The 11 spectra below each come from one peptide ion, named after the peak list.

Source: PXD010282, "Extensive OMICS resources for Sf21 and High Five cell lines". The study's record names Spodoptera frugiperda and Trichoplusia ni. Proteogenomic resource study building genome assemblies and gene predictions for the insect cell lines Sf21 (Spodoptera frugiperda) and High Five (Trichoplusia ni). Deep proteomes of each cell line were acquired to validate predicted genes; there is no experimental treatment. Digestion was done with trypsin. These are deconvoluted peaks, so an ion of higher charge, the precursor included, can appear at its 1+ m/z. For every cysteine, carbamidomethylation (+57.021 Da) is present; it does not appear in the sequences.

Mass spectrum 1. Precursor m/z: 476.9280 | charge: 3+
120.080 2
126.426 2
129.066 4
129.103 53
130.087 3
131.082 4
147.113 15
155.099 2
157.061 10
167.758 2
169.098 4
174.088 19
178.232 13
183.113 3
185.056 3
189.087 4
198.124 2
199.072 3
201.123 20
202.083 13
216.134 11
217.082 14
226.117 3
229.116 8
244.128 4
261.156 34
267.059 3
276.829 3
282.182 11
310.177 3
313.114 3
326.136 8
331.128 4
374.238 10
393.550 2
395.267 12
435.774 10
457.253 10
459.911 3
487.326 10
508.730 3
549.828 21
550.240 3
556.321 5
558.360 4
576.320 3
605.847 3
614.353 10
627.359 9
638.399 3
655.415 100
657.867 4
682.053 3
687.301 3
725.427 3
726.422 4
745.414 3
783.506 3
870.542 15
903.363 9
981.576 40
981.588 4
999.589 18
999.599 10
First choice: NSEVESKPALINK - 0.99
Assignments:
120.080 2 ?
126.426 2 ?
129.066 4 ?
129.103 53 y1-H2O
130.087 3 y1-NH3
131.082 4 y2++
147.113 15 y1
155.099 2 ?
157.061 10 ?
167.758 2 ?
169.098 4 internal-PA
174.088 19 a2
178.232 13 ?
183.113 3 ?
185.056 3 b2-NH3
189.087 4 internal-SE-CO
198.124 2 internal-SK-H2O
199.072 3 internal-SE-H2O
201.123 20 ?
202.083 13 b2
216.134 11 internal-SK
217.082 14 internal-SE
226.117 3 ?
229.116 8 ?
244.128 4 y2-NH3
261.156 34 y2
267.059 3 ?
276.829 3 ?
282.182 11 internal-PAL
310.177 3 ?
313.114 3 b3-H2O
326.136 8 ?
331.128 4 b3
374.238 10 y3
393.550 2 ?
395.267 12 internal-PALI
435.774 10 y8++
457.253 10 ?
459.911 3 ?
487.326 10 y4
508.730 3 ?
549.828 21 y10++
550.240 3 ?
556.321 5 ?
558.360 4 y5
576.320 3 ?
605.847 3 ?
614.353 10 y11++
627.359 9 ?
638.399 3 ?
655.415 100 y6
657.867 4 y12++
682.053 3 ?
687.301 3 ?
725.427 3 ?
726.422 4 ?
745.414 3 ?
783.506 3 y7
870.542 15 y8
903.363 9 ?
981.576 40 y9-H2O
981.588 4 ?
999.589 18 y9
999.599 10 ?

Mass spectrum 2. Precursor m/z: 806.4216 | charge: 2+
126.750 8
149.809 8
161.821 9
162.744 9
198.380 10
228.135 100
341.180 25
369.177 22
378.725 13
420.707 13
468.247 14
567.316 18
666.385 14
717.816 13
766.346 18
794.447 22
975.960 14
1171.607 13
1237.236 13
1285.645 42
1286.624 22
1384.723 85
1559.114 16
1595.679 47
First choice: VQVNDYVQVYGTVK - 0.90
Assignments:
126.750 8 ?
149.809 8 ?
161.821 9 ?
162.744 9 ?
198.380 10 ?
228.135 100 b2
341.180 25 ?
369.177 22 ?
378.725 13 ?
420.707 13 ?
468.247 14 ?
567.316 18 y5
666.385 14 y6
717.816 13 ?
766.346 18 ?
794.447 22 y7
975.960 14 ?
1171.607 13 y10
1237.236 13 ?
1285.645 42 y11
1286.624 22 ?
1384.723 85 y12
1559.114 16 ?
1595.679 47 ?

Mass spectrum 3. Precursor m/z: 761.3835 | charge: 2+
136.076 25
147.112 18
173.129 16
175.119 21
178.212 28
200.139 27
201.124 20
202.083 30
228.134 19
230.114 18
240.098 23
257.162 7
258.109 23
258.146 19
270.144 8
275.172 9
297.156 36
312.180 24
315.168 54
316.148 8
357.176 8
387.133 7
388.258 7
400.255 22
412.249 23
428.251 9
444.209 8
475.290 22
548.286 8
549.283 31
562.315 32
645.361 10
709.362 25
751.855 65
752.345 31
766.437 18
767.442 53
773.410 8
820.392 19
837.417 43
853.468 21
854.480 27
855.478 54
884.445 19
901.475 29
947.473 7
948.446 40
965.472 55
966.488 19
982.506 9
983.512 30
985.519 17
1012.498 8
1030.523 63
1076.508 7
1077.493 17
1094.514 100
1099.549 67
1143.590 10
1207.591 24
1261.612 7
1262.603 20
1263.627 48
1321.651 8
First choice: ISNLEQQM[Oxidation]SSLQK - 0.99
Assignments:
136.076 25 ?
147.112 18 y1
173.129 16 a2
175.119 21 ?
178.212 28 ?
200.139 27 ?
201.124 20 b2
202.083 30 ?
228.134 19 ?
230.114 18 ?
240.098 23 ?
257.162 7 y2-H2O
258.109 23 ?
258.146 19 y2-NH3
270.144 8 ?
275.172 9 y2
297.156 36 b3-H2O
312.180 24 ?
315.168 54 b3
316.148 8 ?
357.176 8 internal-NLE
387.133 7 ?
388.258 7 y3
400.255 22 a4
412.249 23 ?
428.251 9 b4
444.209 8 internal-SNLE
475.290 22 y4
548.286 8 ?
549.283 31 ?
562.315 32 y5
645.361 10 y6-CH4SO
709.362 25 y6
751.855 65 ?
752.345 31 ?
766.437 18 ?
767.442 53 ?
773.410 8 ?
820.392 19 y7-NH3
837.417 43 y7
853.468 21 ?
854.480 27 ?
855.478 54 ?
884.445 19 ?
901.475 29 y8-CH4SO
947.473 7 y8-H2O
948.446 40 y8-NH3
965.472 55 y8
966.488 19 ?
982.506 9 ?
983.512 30 ?
985.519 17 ?
1012.498 8 ?
1030.523 63 y9-CH4SO
1076.508 7 y9-H2O
1077.493 17 y9-NH3
1094.514 100 y9
1099.549 67 ?
1143.590 10 ?
1207.591 24 y10
1261.612 7 ?
1262.603 20 ?
1263.627 48 ?
1321.651 8 y11

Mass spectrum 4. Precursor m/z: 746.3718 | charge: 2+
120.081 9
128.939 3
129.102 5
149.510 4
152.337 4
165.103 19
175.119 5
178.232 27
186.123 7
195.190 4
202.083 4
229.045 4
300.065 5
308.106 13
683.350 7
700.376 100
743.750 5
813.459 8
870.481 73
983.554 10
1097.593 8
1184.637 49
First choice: FCSNLGLPNSVQR - 0.99
Assignments:
120.081 9 F immonium
128.939 3 ?
129.102 5 ?
149.510 4 ?
152.337 4 ?
165.103 19 ?
175.119 5 y1
178.232 27 ?
186.123 7 ?
195.190 4 ?
202.083 4 internal-SN
229.045 4 ?
300.065 5 ?
308.106 13 b2
683.350 7 y6-NH3
700.376 100 y6
743.750 5 ?
813.459 8 y7
870.481 73 y8
983.554 10 y9
1097.593 8 y10
1184.637 49 y11

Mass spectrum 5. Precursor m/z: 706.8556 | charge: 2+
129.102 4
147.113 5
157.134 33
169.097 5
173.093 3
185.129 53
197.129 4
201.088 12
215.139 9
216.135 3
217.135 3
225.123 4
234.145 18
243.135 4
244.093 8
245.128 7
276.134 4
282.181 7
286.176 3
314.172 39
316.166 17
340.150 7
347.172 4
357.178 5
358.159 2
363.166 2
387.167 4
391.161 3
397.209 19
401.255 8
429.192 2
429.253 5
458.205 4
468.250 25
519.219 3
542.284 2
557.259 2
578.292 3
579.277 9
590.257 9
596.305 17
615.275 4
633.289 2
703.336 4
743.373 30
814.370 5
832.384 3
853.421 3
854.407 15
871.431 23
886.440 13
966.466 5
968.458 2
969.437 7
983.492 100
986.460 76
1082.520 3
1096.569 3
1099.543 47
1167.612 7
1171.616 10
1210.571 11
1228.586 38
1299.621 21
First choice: LAELDQFQAYSK - 0.99
Assignments:
129.102 4 y1-H2O
147.113 5 y1
157.134 33 a2
169.097 5 ?
173.093 3 internal-AE-CO
185.129 53 b2
197.129 4 ?
201.088 12 internal-AE
215.139 9 internal-EL-CO
216.135 3 y2-H2O
217.135 3 ?
225.123 4 internal-EL-H2O
234.145 18 y2
243.135 4 internal-EL
244.093 8 internal-DQ
245.128 7 ?
276.134 4 internal-QF
282.181 7 ?
286.176 3 a3
314.172 39 b3
316.166 17 ?
340.150 7 internal-ELD-H2O
347.172 4 internal-FQA
357.178 5 internal-LDQ
358.159 2 internal-ELD
363.166 2 internal-QAY
387.167 4 ?
391.161 3 internal-DQF
397.209 19 y3
401.255 8 ?
429.192 2 ?
429.253 5 ?
458.205 4 ?
468.250 25 y4
519.219 3 internal-DQFQ
542.284 2 b5
557.259 2 ?
578.292 3 y5-H2O
579.277 9 y5-NH3
590.257 9 ?
596.305 17 y5
615.275 4 ?
633.289 2 ?
703.336 4 ?
743.373 30 y6
814.370 5 ?
832.384 3 ?
853.421 3 y7-H2O
854.407 15 y7-NH3
871.431 23 y7
886.440 13 ?
966.466 5 ?
968.458 2 y8-H2O
969.437 7 y8-NH3
983.492 100 ?
986.460 76 y8
1082.520 3 y9-NH3
1096.569 3 ?
1099.543 47 y9
1167.612 7 ?
1171.616 10 ?
1210.571 11 y10-H2O
1228.586 38 y10
1299.621 21 y11

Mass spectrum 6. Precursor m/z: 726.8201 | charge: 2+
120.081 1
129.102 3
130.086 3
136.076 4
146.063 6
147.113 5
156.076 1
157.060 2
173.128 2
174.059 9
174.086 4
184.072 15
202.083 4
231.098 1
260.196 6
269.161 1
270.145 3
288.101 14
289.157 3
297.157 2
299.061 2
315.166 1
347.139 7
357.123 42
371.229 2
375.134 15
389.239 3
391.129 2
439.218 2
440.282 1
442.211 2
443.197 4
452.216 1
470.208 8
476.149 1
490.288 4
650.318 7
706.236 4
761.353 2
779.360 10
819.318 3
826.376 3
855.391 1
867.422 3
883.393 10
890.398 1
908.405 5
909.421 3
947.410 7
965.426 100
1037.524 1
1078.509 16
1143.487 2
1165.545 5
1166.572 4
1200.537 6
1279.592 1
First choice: [Acetyl]-MNSIGEECTELK - 0.99
Assignments:
120.081 1 ?
129.102 3 y1-H2O
130.086 3 y1-NH3
136.076 4 ?
146.063 6 a1
147.113 5 y1
156.076 1 ?
157.060 2 ?
173.128 2 ?
174.059 9 b1
174.086 4 internal-NS-CO
184.072 15 internal-NS-H2O
202.083 4 internal-NS
231.098 1 internal-TE
260.196 6 y2
269.161 1 ?
270.145 3 ?
288.101 14 b2
289.157 3 ?
297.157 2 internal-NSI-H2O
299.061 2 ?
315.166 1 internal-NSI
347.139 7 a3
357.123 42 b3-H2O
371.229 2 y3-H2O
375.134 15 b3
389.239 3 y3
391.129 2 internal-ECT
439.218 2 ?
440.282 1 ?
442.211 2 ?
443.197 4 ?
452.216 1 ?
470.208 8 b4-H2O
476.149 1 internal-GEEC
490.288 4 y4
650.318 7 y5
706.236 4 ?
761.353 2 y6-H2O
779.360 10 y6
819.318 3 ?
826.376 3 ?
855.391 1 ?
867.422 3 ?
883.393 10 ?
890.398 1 y7-H2O
908.405 5 y7
909.421 3 ?
947.410 7 y8-H2O
965.426 100 y8
1037.524 1 ?
1078.509 16 y9
1143.487 2 ?
1165.545 5 y10
1166.572 4 ?
1200.537 6 ?
1279.592 1 y11

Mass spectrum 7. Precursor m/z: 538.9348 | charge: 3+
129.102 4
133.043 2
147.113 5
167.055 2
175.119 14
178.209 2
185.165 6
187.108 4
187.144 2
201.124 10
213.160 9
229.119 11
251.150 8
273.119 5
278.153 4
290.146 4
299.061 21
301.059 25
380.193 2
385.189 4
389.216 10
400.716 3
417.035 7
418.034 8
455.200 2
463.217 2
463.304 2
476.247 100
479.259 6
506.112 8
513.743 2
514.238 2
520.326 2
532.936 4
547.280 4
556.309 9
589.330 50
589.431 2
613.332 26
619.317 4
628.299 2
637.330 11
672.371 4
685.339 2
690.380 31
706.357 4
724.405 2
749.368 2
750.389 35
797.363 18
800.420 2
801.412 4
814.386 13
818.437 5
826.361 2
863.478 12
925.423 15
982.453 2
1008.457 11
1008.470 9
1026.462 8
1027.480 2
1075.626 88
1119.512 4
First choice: VELHSACQTISVDR - 0.99
Assignments:
129.102 4 ?
133.043 2 C(cam) immonium
147.113 5 ?
167.055 2 ?
175.119 14 y1
178.209 2 ?
185.165 6 ?
187.108 4 internal-SV
187.144 2 ?
201.124 10 a2
213.160 9 ?
229.119 11 b2
251.150 8 internal-LH
273.119 5 y2-NH3
278.153 4 ?
290.146 4 y2
299.061 21 ?
301.059 25 ?
380.193 2 internal-ELH
385.189 4 ?
389.216 10 y3
400.716 3 y7-H2O++
417.035 7 ?
418.034 8 ?
455.200 2 ?
463.217 2 b8++
463.304 2 ?
476.247 100 y4
479.259 6 b4
506.112 8 ?
513.743 2 b9++
514.238 2 ?
520.326 2 ?
532.936 4 precursor-H2O+++
547.280 4 ?
556.309 9 ?
589.330 50 y5
589.431 2 ?
613.332 26 ?
619.317 4 b6-H2O
628.299 2 y11-H2O++
637.330 11 b6
672.371 4 y6-H2O
685.339 2 y12-NH3++
690.380 31 y6
706.357 4 ?
724.405 2 ?
749.368 2 y13-H2O++
750.389 35 ?
797.363 18 b7
800.420 2 y7-H2O
801.412 4 y7-NH3
814.386 13 ?
818.437 5 y7
826.361 2 ?
863.478 12 ?
925.423 15 b8
982.453 2 ?
1008.457 11 b9-H2O
1008.470 9 ?
1026.462 8 b9
1027.480 2 ?
1075.626 88 ?
1119.512 4 y10-NH3

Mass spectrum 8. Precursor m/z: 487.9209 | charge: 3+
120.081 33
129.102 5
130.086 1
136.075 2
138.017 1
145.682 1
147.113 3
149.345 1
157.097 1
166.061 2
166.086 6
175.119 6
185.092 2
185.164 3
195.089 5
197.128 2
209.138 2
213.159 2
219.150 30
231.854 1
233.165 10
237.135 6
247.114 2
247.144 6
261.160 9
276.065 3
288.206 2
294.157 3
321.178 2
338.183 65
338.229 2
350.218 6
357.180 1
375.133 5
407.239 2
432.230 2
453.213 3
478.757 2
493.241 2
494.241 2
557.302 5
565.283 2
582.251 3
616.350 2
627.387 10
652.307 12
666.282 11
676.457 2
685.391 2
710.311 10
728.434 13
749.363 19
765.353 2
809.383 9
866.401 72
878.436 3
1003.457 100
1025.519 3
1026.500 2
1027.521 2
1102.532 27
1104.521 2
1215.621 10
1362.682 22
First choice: VFIVHGVQEDYR - 0.99
Assignments:
120.081 33 F immonium
129.102 5 internal-GV-CO
130.086 1 ?
136.075 2 Y immonium
138.017 1 ?
145.682 1 ?
147.113 3 ?
149.345 1 ?
157.097 1 internal-GV
166.061 2 ?
166.086 6 ?
175.119 6 y1
185.092 2 ?
185.164 3 internal-IV-CO
195.089 5 internal-HG
197.128 2 ?
209.138 2 ?
213.159 2 internal-IV
219.150 30 a2
231.854 1 ?
233.165 10 internal-FI-CO
237.135 6 internal-VH
247.114 2 ?
247.144 6 b2
261.160 9 internal-FI
276.065 3 ?
288.206 2 ?
294.157 3 internal-VHG
321.178 2 ?
338.183 65 y2
338.229 2 ?
350.218 6 internal-IVH
357.180 1 internal-VQE
375.133 5 ?
407.239 2 internal-IVHG
432.230 2 ?
453.213 3 y3
478.757 2 ?
493.241 2 ?
494.241 2 ?
557.302 5 ?
565.283 2 ?
582.251 3 y4
616.350 2 ?
627.387 10 ?
652.307 12 ?
666.282 11 ?
676.457 2 ?
685.391 2 ?
710.311 10 y5
728.434 13 ?
749.363 19 ?
765.353 2 ?
809.383 9 y6
866.401 72 y7
878.436 3 ?
1003.457 100 y8
1025.519 3 ?
1026.500 2 ?
1027.521 2 ?
1102.532 27 y9
1104.521 2 ?
1215.621 10 y10
1362.682 22 y11

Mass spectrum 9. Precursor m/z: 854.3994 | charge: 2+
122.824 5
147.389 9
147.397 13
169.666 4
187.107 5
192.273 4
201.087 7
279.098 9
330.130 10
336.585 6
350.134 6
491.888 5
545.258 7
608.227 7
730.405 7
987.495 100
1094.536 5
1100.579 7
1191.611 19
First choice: DYAEEIPCGPSSAAIK - 0.90
Assignments:
122.824 5 ?
147.389 9 ?
147.397 13 ?
169.666 4 ?
187.107 5 ?
192.273 4 ?
201.087 7 internal-AE
279.098 9 b2
330.130 10 internal-AEE
336.585 6 ?
350.134 6 b3
491.888 5 ?
545.258 7 ?
608.227 7 b5
730.405 7 y8
987.495 100 y10
1094.536 5 ?
1100.579 7 y11
1191.611 19 ?

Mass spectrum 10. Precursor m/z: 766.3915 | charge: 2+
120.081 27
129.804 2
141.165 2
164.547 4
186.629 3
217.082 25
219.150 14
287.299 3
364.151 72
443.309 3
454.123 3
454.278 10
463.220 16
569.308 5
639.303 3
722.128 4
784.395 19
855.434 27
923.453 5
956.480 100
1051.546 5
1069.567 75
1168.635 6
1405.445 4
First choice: TDFVITASQDGHLK - 0.99
Assignments:
120.081 27 F immonium
129.804 2 ?
141.165 2 ?
164.547 4 ?
186.629 3 ?
217.082 25 b2
219.150 14 ?
287.299 3 ?
364.151 72 b3
443.309 3 ?
454.123 3 ?
454.278 10 y4
463.220 16 b4
569.308 5 y5
639.303 3 ?
722.128 4 ?
784.395 19 y7
855.434 27 y8
923.453 5 ?
956.480 100 y9
1051.546 5 y10-H2O
1069.567 75 y10
1168.635 6 y11
1405.445 4 ?

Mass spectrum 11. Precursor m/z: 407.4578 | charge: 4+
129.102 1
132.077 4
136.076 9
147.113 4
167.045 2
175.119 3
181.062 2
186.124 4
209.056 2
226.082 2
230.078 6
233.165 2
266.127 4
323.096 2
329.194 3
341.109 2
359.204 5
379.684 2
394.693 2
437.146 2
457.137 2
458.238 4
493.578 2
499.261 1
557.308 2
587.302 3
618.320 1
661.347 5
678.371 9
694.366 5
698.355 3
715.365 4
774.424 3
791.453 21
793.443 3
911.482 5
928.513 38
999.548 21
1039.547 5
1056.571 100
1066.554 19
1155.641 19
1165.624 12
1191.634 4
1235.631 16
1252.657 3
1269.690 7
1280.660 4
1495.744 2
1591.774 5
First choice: NQDNVGAHIYRPSR - 0.99
Assignments:
129.102 1 ?
132.077 4 ?
136.076 9 Y immonium
147.113 4 ?
167.045 2 ?
175.119 3 y1
181.062 2 ?
186.124 4 ?
209.056 2 ?
226.082 2 b2-NH3
230.078 6 internal-DN
233.165 2 ?
266.127 4 internal-GAH
323.096 2 ?
329.194 3 ?
341.109 2 b3-NH3
359.204 5 y3
379.684 2 ?
394.693 2 ?
437.146 2 ?
457.137 2 ?
458.238 4 ?
493.578 2 ?
499.261 1 ?
557.308 2 ?
587.302 3 ?
618.320 1 ?
661.347 5 y5-NH3
678.371 9 y5
694.366 5 ?
698.355 3 ?
715.365 4 ?
774.424 3 y6-NH3
791.453 21 y6
793.443 3 ?
911.482 5 y7-NH3
928.513 38 y7
999.548 21 y8
1039.547 5 y9-NH3
1056.571 100 y9
1066.554 19 ?
1155.641 19 y10
1165.624 12 ?
1191.634 4 ?
1235.631 16 ?
1252.657 3 y11-NH3
1269.690 7 y11
1280.660 4 ?
1495.744 2 y13-NH3
1591.774 5 ?